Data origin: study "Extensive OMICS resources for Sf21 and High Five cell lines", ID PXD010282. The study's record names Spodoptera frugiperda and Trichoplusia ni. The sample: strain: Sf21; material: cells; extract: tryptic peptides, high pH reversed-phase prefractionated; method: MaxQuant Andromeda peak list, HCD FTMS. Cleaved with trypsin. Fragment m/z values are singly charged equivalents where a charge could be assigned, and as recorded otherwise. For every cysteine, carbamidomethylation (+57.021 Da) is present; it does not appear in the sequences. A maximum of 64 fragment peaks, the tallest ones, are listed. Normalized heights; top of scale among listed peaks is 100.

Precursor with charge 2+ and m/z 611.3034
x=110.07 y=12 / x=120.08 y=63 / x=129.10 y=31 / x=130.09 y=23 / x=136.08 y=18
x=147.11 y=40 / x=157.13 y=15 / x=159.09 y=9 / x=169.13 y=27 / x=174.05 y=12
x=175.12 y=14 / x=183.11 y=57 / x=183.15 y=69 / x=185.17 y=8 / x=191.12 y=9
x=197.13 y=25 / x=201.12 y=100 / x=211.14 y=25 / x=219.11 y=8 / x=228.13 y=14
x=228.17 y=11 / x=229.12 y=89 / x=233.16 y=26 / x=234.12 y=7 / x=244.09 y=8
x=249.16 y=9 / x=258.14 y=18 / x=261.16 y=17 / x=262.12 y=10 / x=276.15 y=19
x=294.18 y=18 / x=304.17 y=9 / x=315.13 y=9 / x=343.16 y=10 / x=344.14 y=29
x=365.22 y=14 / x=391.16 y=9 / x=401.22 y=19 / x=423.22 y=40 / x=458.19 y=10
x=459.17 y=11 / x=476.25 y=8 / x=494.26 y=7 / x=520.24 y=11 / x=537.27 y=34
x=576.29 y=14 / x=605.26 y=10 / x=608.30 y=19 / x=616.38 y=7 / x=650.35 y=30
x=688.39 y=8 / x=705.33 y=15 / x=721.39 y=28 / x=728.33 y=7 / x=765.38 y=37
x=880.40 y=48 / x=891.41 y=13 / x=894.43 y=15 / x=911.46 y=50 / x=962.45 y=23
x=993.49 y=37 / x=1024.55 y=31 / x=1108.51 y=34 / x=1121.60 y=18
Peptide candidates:
* LDLDDLNFEK 99%
Molecular formula: C54H84N12O20 | Explained intensity: 51% | Measured neutral mass: 1220.592 Da | Order taken from the database: none
Assignments: imm. F 120.08, y1-H2O 129.10, y1-NH3 130.09, y1 147.11, a2 201.12, LN internal 228.13, b2 229.12, NF-CO internal 234.12, y2-H2O 258.14, NF internal 262.12, y2 276.15, DLN internal 343.16, DLD internal 344.14, NFE internal 391.16, y3 423.22, DDLN internal 458.19, DLDD internal 459.17, y4-NH3 520.24, y4 537.27, y5 650.35, y6 765.38, y7 880.40, y8 993.49, y9 1108.51